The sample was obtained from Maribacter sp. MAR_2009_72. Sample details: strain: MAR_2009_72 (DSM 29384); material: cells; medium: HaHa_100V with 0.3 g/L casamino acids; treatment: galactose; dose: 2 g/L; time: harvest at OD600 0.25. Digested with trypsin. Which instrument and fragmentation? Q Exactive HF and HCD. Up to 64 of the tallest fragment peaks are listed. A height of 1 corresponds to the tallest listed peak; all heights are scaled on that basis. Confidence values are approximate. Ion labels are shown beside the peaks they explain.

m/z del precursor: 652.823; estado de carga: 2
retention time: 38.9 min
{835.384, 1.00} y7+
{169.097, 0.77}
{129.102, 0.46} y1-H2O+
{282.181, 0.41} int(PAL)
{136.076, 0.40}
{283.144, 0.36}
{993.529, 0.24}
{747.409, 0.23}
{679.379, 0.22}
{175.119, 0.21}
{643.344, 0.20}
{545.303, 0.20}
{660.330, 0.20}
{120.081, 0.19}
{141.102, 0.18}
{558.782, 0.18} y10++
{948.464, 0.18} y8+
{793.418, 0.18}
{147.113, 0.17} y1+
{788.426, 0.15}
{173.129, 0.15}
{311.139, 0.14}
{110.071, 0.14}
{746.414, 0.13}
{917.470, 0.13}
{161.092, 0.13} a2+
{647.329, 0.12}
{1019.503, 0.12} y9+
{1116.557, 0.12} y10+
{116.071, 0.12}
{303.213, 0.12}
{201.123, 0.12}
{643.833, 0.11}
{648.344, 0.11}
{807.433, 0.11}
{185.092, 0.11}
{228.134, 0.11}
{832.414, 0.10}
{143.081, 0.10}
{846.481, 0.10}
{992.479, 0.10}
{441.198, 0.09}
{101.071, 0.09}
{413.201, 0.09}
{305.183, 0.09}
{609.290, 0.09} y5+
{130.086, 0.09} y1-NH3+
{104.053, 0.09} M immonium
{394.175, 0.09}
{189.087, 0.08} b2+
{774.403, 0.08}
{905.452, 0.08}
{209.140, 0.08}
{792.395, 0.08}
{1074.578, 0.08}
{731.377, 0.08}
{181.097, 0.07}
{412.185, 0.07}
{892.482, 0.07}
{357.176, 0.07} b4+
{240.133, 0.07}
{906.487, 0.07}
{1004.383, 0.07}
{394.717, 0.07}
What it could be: {"STPALPEMTTEK": "near certain, 99%"}
Chemical formula: C55H93N13O21S; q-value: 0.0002; Residues the ladder does not order: S1-T2, P6-E7, M8-E11